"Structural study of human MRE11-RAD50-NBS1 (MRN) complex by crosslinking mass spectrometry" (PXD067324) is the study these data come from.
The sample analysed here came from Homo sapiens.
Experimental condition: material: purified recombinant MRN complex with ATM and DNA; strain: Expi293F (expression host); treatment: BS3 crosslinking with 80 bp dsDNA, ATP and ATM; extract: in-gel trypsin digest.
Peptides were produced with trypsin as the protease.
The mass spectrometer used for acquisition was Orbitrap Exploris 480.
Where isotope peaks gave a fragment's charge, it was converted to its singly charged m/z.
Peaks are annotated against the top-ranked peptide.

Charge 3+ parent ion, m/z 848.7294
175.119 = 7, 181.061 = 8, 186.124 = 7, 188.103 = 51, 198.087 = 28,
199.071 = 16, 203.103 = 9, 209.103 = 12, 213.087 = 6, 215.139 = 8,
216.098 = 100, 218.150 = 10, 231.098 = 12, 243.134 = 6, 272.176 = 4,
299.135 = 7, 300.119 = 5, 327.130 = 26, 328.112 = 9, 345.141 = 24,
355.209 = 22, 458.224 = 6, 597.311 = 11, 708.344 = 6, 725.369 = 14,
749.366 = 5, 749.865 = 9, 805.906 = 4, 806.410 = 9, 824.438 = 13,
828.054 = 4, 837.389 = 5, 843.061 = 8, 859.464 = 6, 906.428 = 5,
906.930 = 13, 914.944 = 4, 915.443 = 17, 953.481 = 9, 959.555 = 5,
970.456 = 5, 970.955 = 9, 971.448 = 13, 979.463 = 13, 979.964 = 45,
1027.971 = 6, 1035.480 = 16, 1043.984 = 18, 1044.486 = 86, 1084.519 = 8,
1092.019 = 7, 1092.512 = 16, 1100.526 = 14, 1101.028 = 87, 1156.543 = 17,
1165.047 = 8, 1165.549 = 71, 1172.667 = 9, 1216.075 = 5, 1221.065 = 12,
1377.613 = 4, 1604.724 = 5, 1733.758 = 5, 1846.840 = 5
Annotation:
y2	218.150
y3	355.209
y5	597.311
y6	725.369
y7	824.438
y8	953.481
y9	1084.519
y12^2+	749.366
y13^2+	805.906
y14^2+	914.944
y15^2+	979.463
y16^2+	1043.984
y17^2+	1100.526
y18^2+	1165.047
b2	216.098
b3	345.141
b4	458.224
y6-NH3	708.344
y14-NH3^2+	906.428
y15-H2O^2+	970.456
y15-NH3^2+	970.955
y16-NH3^2+	1035.480
y17-NH3^2+	1092.019
y18-NH3^2+	1156.543
b2-H2O	198.087
b2-NH3	199.071
b3-H2O	327.130
b3-NH3	328.112
a2	188.103
prec-NH3^3+	843.061
TE-CO internal	203.103
HA internal	209.103
TE-H2O internal	213.087
EL-CO internal	215.139
TE internal	231.098
EL internal	243.134
y12^2+ 13C	749.865
y15-NH3^2+ 13C	971.448
y17-NH3^2+ 13C	1092.512
Candidate sequences:
1) NTELEEW(+31.99)LRQEMEVQNQHAK (prob. 0.90)
Modifications: dioxidation on W7
Molecular formula: C106H166N32O39S
Backbone bonds with an ion: 14 of 19
Protein: Nibrin (NBN, O60934)
Residues: 716-735
Organism: Homo sapiens
Observed mass: 2543.166 Da
Order not fixed by the main ion series: N1-T2, R9-E11, N16-Q17, A19-K20